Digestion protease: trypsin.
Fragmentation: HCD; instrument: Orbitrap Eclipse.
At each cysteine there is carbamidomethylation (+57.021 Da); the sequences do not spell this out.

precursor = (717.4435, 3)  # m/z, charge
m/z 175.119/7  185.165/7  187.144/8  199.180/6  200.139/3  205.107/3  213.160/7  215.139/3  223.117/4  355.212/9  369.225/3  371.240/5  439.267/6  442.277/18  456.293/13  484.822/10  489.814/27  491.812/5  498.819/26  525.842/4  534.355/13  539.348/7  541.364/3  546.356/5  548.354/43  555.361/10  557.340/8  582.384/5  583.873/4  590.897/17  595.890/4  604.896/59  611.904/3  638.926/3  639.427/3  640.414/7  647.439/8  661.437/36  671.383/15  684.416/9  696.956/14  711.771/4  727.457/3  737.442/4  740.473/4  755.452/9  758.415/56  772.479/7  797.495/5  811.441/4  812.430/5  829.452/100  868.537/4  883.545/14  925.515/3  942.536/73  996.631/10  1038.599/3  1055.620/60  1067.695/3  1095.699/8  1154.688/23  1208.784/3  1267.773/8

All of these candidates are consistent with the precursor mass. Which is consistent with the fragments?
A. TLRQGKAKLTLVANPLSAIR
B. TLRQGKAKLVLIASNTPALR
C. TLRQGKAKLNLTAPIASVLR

Best fit: B
Matched ions (b and y): 11 for A, 26 for B and 11 for C.

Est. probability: 99%
Matched peaks:
829.452	y8
942.536	y9
1055.620	y10
604.896	b11^2
758.415	y7
548.354	b10^2
661.437	b12^2
489.814	b9-H2O^2
498.819	b9^2
1154.688	y11
442.277	b8^2
671.383	y6
883.545	b8
696.956	b13^2
456.293	y4
996.631	b9
684.416	b6
755.452	b7
187.144	a2
1267.773	y12
557.340	y5
1095.699	b10
185.165	internal-LV-CO
175.119	y1
539.348	b10-H2O^2
213.160	internal-LV
439.267	y4-NH3
371.240	b3
797.495	b15^2
812.430	y8-NH3
711.771	prec-NH3^3
811.441	y8-H2O
737.442	b7-H2O
595.890	b11-H2O^2
740.473	b14^2
200.139	internal-KA
215.139	b2
925.515	y9-NH3
1038.599	y10-NH3
369.225	b7-H2O^2
727.457	a7
1208.784	b11